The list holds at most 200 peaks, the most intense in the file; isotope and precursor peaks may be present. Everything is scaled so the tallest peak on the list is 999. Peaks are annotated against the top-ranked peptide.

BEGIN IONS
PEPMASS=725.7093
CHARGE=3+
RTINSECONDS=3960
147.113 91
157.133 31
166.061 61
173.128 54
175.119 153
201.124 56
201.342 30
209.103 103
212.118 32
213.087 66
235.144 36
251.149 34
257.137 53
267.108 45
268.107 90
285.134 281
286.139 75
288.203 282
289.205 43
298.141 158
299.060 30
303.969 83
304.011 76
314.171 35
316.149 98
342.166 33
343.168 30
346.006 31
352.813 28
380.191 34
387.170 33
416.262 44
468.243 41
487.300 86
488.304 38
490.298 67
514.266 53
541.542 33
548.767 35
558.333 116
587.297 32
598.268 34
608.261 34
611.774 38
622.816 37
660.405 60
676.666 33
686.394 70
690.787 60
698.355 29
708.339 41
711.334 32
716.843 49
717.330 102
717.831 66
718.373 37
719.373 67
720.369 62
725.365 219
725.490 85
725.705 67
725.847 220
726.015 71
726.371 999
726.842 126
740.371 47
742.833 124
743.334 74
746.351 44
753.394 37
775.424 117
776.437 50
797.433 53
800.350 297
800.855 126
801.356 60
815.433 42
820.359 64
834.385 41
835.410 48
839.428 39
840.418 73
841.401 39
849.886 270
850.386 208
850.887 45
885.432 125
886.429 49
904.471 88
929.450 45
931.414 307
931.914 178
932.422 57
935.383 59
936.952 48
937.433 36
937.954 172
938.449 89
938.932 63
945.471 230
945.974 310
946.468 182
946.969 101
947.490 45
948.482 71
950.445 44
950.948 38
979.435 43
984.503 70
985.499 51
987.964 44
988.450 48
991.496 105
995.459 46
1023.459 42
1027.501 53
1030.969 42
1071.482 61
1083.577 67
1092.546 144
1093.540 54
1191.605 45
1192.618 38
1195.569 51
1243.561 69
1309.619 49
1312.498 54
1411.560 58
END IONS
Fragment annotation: 288.203 is y2, 175.119 is y1, 1092.546 is y10, 885.432 is b8, 775.424 is y7, 991.496 is y9, 904.471 is y8, 984.503 is b9, 490.298 is y4, 1083.577 is b10, 725.705 is prec^3+, 660.405 is y6, 1093.540 is y10 13C, 985.499 is b9 13C, 886.429 is b8 13C, 1191.605 is y11, 289.205 is y2 13C, 1192.618 is y11 13C, 587.297 is y11-H2O^2+
Plausible peptides:
1. KQPESDSLVVTSEDGITTIR	99%
PTMs: none; Chemical formula: C91H155N25O36; Calculated mass: 2174.1067 Da; Precursor error: -0.3 ppm; Explained intensity: 15%; Bond coverage: 10 of 19; Precursor neutral mass: 2174.106 Da; Stretches of unproven order: K1-L8, G15-I16

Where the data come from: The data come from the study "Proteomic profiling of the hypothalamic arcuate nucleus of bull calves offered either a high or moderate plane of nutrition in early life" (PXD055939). In terms of species, the sample is from Bos taurus. The sample: material: hypothalamic arcuate nucleus. enzyme=trypsin. Instrument: Q Exactive HF (fragmentation by HCD).